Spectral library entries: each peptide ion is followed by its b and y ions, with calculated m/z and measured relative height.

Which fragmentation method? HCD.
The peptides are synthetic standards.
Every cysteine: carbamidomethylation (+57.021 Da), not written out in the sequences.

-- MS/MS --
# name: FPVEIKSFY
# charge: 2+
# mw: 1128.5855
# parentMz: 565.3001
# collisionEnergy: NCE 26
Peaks
182.081:8 (y1)
245.128:17 (b2)
329.150:3 (y2)
344.197:6 (b3)
401.229:2 (b7²⁺)
416.182:1 (y3)
443.239:3 (y7²⁺)
473.239:5 (b4)
474.763:7 (b8²⁺)
491.766:100 (y8²⁺)
544.277:6 (y4)
586.324:3 (b5)
657.361:10 (y5)
714.419:4 (b6)
786.403:22 (y6)
801.451:5 (b7)
885.472:32 (y7)
948.519:4 (b8)
982.524:8 (y8)

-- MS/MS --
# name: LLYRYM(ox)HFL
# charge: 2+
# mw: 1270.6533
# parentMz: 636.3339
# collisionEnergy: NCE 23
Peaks
279.170:23 (y2)
416.229:12 (y3)
497.252:58 (b7²⁺)
523.250:8 (y7²⁺)
570.787:100 (b8²⁺)
579.792:23 (y8²⁺)
856.439:13 (b6)
993.497:32 (b7)

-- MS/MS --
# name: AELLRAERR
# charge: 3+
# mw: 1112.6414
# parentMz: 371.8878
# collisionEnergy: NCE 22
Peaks
166.114:11 (y2²⁺)
175.119:9 (y1)
201.087:19 (b2)
266.154:2 (y4²⁺)
314.171:2 (b3)
331.220:1 (y2)
344.204:4 (y5²⁺)
400.746:20 (y6²⁺)
457.288:100 (y7²⁺)
470.272:6 (b8²⁺)
521.809:45 (y8²⁺)
531.300:1 (y4)
583.356:2 (b5)
783.436:5 (b7)

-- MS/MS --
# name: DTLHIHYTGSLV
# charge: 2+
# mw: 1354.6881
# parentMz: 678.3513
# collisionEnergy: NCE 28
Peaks
118.086:7 (y1)
217.082:6 (b2)
231.170:26 (y2)
318.202:2 (y3)
330.166:1 (b3)
359.188:5 (b6²⁺)
375.224:2 (y4)
440.719:7 (b7²⁺)
467.225:17 (b4)
491.243:15 (b8²⁺)
513.772:4 (y9²⁺)
519.754:31 (b9²⁺)
563.270:100 (b10²⁺)
570.314:3 (y10²⁺)
580.309:17 (b5)
619.812:23 (b11²⁺)
620.838:3 (y11²⁺)
639.335:3 (y6)
717.368:19 (b6)
776.394:5 (y7)
880.431:13 (b7)
889.478:5 (y8)
981.479:6 (b8)
1026.537:6 (y9)
1038.500:5 (b9)
1125.532:17 (b10)
1139.621:2 (y10)
1238.616:3 (b11)

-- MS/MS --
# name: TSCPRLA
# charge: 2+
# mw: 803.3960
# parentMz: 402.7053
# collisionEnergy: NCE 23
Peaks
189.087:20 (b2)
203.139:1 (y2)
228.650:1 (y4²⁺)
301.639:2 (b5²⁺)
308.665:23 (y5²⁺)
349.118:2 (b3)
352.181:4 (y6²⁺)
358.181:1 (b6²⁺)
359.240:3 (y3)
456.293:100 (y4)
602.271:2 (b5)
616.324:75 (y5)
703.356:26 (y6)